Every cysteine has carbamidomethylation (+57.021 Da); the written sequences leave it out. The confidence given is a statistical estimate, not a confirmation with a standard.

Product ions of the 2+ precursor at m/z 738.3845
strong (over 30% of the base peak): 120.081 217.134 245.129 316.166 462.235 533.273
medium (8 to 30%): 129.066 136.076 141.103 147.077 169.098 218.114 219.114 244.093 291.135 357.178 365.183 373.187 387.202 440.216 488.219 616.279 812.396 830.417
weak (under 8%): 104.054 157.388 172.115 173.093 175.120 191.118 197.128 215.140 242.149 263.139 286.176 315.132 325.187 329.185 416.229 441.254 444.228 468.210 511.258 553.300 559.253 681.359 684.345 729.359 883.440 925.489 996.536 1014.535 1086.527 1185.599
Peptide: MLQDAGITIAPFAGA
Estimated probability: 99%
Calculated monoisotopic mass: 1474.7490 Da
Intensity explained: 87%
Bonds covered: 12 of 14
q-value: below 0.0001
What each peak is: 104.054 = imm M, 120.081 = imm F, 129.066 = y2-H2O, 141.103 = int(AP-CO), 147.077 = y2, 169.098 = int(AP), 191.118 = int(FA-CO), 197.128 = int(IT-H2O), 215.140 = int(IT), 217.134 = a2, 218.114 = y3, 219.114 = int(FA), 242.149 = int(LQ), 244.093 = int(QD), 245.129 = b2, 286.176 = int(TIA), 315.132 = int(QDA), 316.166 = int(APF), 357.178 = int(LQD), 365.183 = y4, 373.187 = b3, 387.202 = int(APFA), 462.235 = y5, 488.219 = b4, 533.273 = y6, 559.253 = b5, 616.279 = b6, 729.359 = b7, 812.396 = b8-H2O, 830.417 = b8, 925.489 = b9-H2O, 996.536 = b10-H2O, 1014.535 = b10

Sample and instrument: The sample comes from Microbacterium sp. The protease used was trypsin. Tandem mass spectra were obtained on Q Exactive HF.